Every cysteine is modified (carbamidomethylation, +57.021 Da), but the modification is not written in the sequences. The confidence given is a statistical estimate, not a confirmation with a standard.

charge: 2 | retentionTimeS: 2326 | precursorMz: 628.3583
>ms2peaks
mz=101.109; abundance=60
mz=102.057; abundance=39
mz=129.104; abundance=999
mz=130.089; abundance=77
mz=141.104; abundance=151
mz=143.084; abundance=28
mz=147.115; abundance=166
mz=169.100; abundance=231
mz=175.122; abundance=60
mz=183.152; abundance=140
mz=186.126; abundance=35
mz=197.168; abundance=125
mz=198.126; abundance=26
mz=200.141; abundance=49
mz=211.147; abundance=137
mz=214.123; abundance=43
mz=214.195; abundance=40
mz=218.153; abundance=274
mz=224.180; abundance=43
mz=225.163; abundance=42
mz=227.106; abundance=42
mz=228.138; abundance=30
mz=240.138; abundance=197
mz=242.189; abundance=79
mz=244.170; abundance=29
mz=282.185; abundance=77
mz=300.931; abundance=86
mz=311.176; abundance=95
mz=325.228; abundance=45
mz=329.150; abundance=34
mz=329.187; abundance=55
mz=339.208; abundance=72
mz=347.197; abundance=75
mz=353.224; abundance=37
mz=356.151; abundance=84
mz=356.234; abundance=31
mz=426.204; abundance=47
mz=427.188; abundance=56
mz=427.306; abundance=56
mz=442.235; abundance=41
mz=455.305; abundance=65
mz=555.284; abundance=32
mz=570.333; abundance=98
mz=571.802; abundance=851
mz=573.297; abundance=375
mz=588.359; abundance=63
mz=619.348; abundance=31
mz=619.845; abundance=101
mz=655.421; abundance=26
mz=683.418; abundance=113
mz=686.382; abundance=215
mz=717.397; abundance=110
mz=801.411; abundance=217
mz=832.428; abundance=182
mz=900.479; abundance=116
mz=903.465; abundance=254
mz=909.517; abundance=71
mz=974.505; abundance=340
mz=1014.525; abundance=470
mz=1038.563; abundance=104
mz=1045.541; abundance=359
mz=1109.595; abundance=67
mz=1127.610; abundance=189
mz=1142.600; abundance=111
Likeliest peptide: KINVDLPEEAK
Estimated confidence: secure
Chemical formula: C55H94N14O19
Calculated monoisotopic mass: 1254.6820 Da
Intensity explained: 54%
Backbone bonds with an ion: 9 of 10
Measured neutral mass: 1254.702 Da
Stretches of unproven order: P7-E8
Ions assigned:
m/z 101.11: a(1)
m/z 102.06: Imm-E
m/z 129.10: y(1)-H2O
m/z 130.09: y(1)-NH3
m/z 147.12: y(1)
m/z 200.14: y(2)-H2O
m/z 214.20: a(2)
m/z 218.15: y(2)
m/z 224.18: b(2)-H2O
m/z 225.16: b(2)-NH3
m/z 242.19: b(2)
m/z 329.15: NVD internal
m/z 329.19: y(3)-H2O
m/z 339.21: b(3)-NH3
m/z 347.20: y(3)
m/z 356.15: PEE internal
m/z 356.23: b(3)
m/z 427.19: PEEA internal
m/z 427.31: a(4)
m/z 442.24: y(8)-NH3++
m/z 455.31: b(4)
m/z 555.28: y(5)-H2O
m/z 570.33: b(5)
m/z 573.30: y(5)
m/z 619.35: parent-H2O++
m/z 619.85: parent-NH3++
m/z 655.42: a(6)
m/z 683.42: b(6)
m/z 686.38: y(6)
m/z 801.41: y(7)
m/z 900.48: y(8)
m/z 909.52: b(8)
m/z 1014.53: y(9)
m/z 1038.56: b(9)
m/z 1109.60: b(10)
m/z 1127.61: y(10)
Probably co-isolated: IPAAADENSLVR/2 at m/z 628.35, with y(1) 175.12, b(2) 211.15, b(3) 282.19, b(4) 353.22, y(5) 588.36, y(6) 717.40, y(7) 832.43, y(8) 903.47, y(9) 974.51, y(10) 1045.54, y(11) 1142.60

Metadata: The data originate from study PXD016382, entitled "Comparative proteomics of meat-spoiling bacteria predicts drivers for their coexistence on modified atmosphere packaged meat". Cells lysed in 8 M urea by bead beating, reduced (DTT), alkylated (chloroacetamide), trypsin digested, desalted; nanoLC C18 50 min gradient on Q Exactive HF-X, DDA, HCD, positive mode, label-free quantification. Recorded for this sample: material: bacterial cells; medium: meat simulation medium; time: exponential growth phase. The protein sample was treated with trypsin for digestion. Instrument and fragmentation method: Q Exactive HF-X, HCD.